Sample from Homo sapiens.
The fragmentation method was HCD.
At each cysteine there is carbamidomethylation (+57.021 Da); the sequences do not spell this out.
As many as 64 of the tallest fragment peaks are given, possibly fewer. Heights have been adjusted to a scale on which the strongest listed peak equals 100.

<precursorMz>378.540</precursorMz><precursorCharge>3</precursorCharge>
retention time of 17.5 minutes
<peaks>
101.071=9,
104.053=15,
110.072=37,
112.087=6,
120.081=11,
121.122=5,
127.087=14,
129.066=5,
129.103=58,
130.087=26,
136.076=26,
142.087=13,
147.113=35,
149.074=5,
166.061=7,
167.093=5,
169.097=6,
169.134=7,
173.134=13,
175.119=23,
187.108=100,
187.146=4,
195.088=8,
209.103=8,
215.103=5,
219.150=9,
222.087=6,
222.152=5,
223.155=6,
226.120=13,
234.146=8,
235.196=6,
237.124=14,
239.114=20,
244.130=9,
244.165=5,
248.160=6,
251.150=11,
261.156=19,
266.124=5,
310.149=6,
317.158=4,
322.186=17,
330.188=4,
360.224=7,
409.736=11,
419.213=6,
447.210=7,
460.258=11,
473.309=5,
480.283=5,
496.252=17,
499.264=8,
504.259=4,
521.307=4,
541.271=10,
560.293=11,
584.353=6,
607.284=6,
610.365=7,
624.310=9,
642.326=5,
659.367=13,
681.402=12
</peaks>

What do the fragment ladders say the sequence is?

The precursor at m/z 378.540, charge 3+, has a neutral mass of 1132.598 Da.

The y series is read from the C-terminus and starts from water plus a proton (19.018):
y1 147.113: +128.095 = K
y2 261.156: +114.043 = N
y3 360.224: +99.068 = V
y4 473.309: +113.085 = L/I
y5 610.365: +137.056 = H
y6 681.402: +71.037 = A
MH+ - last y ion: 452.20 = a gap that this step does not resolve

That gives [452.20 Da]AHLVNK; these steps do not settle the rest. Each L may be isoleucine.

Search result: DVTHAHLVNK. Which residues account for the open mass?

The gap of 452.20 is DVTH, calculated 452.202.
Total: 1132.599 Da calculated, 1132.598 Da from the precursor.

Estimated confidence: secure, 99%
Explained peaks: 147.113 [y1 +K] | 261.156 [y2 +N] | 360.224 [y3 +V] | 473.309 [y4 +L] | 610.365 [y5 +H] | 681.402 [y6 +A] | 409.736 [y7(2+) +H] | 460.258 [y8(2+) +T] | 215.103 [b2 +DV] | 129.103 [y1-H2O] | 130.087 [y1-NH3] | 244.130 [y2-NH3] | 187.108 [a2] | 310.149 [internal THA] | 322.186 [internal AHL] | 447.210 [internal THAH] | 110.072 [immonium H]